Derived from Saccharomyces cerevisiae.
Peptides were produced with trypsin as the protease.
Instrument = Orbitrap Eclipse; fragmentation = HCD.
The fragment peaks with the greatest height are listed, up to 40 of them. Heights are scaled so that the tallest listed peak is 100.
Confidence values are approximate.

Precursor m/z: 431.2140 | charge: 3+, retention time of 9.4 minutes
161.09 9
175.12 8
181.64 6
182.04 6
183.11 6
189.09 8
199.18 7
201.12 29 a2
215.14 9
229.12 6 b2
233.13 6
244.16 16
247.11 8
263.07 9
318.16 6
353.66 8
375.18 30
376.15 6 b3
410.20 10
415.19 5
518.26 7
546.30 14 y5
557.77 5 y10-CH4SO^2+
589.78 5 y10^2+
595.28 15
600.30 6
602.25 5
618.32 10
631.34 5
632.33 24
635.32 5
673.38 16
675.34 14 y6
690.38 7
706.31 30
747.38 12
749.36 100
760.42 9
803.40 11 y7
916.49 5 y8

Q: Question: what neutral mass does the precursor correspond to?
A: From (m/z − 1.00728) × 3 we get 1290.620 Da.

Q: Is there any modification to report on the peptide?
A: Yes, report oxidation on M3.

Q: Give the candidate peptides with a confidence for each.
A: IDM[Oxidation]LQEGGERK
Est. probability: 99%
Not ruled out: none close